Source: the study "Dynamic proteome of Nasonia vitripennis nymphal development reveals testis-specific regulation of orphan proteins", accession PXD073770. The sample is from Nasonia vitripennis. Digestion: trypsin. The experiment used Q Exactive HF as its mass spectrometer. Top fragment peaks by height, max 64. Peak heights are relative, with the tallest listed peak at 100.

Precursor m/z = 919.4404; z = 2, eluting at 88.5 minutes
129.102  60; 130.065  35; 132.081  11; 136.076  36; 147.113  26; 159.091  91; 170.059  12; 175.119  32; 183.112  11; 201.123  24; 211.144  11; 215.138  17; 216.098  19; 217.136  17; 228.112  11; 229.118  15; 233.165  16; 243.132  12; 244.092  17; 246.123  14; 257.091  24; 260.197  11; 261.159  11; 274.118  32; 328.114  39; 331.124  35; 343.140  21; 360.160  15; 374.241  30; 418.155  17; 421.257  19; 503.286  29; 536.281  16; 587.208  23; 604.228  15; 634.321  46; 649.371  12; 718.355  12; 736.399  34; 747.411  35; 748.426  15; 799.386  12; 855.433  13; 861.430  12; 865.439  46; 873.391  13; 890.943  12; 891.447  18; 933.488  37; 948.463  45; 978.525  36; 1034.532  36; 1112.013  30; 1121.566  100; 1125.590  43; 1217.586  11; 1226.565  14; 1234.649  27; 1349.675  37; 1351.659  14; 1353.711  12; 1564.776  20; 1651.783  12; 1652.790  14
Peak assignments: 147.11 (y1 +K) | 260.20 (y2 +L) | 374.24 (y3 +N) | 503.29 (y4 +E) | 634.32 (y5 +M) | 747.41 (y6 +L) | 933.49 (y7 +W) | 1034.53 (y8 +T) | 1121.57 (y9 +S) | 1234.65 (y10 +I) | 1349.68 (y11 +D) | 1564.78 (y13 +SQ) | 1651.78 (y14 +S) | 274.12 (b2 +WS) | 604.23 (b5 +SQD) | 129.10 (y1-H2O) | 343.14 (b3-H2O) | 587.21 (b5-NH3) | 246.12 (a2) | 183.11 (internal IS-H2O) | 201.12 (internal IS) | 216.10 (internal SQ) | 229.12 (internal DI) | 244.09 (internal QD) | 331.12 (internal SQD) | 418.16 (internal SSQD) | 159.09 (imm. W) | 1652.79 (y14 isotope)
Possible sequences:
#1 WSSQDISTWLMENLK (99%)
Mods: none
Formula: C82H124N20O26S
Calculated monoisotopic mass: 1836.8716 Da
Mass error: -2.9 ppm
Matched intensity: 54%
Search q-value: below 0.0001
Neutral mass: 1836.866 Da
Residues whose order the peaks leave open: S3-Q4